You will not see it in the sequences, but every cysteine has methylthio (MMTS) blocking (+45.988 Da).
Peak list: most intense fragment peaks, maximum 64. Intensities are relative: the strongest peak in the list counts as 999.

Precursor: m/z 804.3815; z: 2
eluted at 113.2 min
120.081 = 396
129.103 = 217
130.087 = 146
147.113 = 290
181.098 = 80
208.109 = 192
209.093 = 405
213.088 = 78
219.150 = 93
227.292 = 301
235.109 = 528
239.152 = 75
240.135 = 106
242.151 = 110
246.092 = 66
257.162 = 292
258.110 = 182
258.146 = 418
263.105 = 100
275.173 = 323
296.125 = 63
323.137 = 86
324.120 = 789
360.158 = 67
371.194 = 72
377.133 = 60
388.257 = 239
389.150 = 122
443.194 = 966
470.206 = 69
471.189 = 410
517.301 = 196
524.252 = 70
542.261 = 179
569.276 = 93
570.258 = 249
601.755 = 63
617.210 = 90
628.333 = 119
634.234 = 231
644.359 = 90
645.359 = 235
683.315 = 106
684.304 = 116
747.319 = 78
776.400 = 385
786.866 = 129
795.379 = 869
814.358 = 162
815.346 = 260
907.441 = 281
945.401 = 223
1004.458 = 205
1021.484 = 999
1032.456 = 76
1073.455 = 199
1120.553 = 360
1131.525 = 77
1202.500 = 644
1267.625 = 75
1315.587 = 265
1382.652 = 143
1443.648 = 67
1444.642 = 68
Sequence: QPDFVNMMQEIQK (prob. 99%)
Mods: none
Monoisotopic mass: 1606.7483 Da
Precursor mass error: +0.1 ppm
Matched intensity: 81%
Backbone bonds with an ion: 11 of 12
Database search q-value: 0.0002
Observed mass: 1606.748 Da
Specificity: one end was not made by the enzyme
Assignments:
  147.113 y1
  275.173 y2
  388.257 y3
  517.301 y4
  645.359 y5
  776.400 y6
  907.441 y7
  1021.484 y8
  1120.553 y9
  1267.625 y10
  1382.652 y11
  129.103 y1-H2O
  130.087 y1-NH3
  257.162 y2-H2O
  258.146 y2-NH3
  628.333 y5-NH3
  1004.458 y8-NH3
  208.109 b2-H2O
  209.093 b2-NH3
  323.137 b3-H2O
  324.120 b3-NH3
  470.206 b4-H2O
  471.189 b4-NH3
  569.276 b5-H2O
  570.258 b5-NH3
  683.315 b6-H2O
  684.304 b6-NH3
  814.358 b7-H2O
  815.346 b7-NH3
  945.401 b8-H2O
  1073.455 b9-H2O
  1202.500 b10-H2O
  1315.587 b11-H2O
  1443.648 b12-H2O
  1444.642 b12-NH3
  795.379 precursor-H2O 2+
  213.088 internal-PD
  235.109 internal-DF-CO
  242.151 internal-IQ
  246.092 internal-NM
  258.110 internal-QE
  263.105 internal-DF
  360.158 internal-PDF
  371.194 internal-QEI
  377.133 internal-NMM
  389.150 internal-MQE
  120.081 imm(F)

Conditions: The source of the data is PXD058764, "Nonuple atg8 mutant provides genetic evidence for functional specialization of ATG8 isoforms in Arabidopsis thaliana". Species of origin: Arabidopsis thaliana. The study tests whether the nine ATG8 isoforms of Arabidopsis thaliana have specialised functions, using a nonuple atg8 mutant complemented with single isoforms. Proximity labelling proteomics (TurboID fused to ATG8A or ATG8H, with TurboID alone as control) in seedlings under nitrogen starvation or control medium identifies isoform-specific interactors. The sample: strain: Col-0; material: seedlings, 7-day-old; extract: streptavidin pull-down of biotinylated proteins, on-bead trypsin digest. The sample was digested using trypsin. Fragment spectra were generated by HCD and measured on Orbitrap Exploris 480.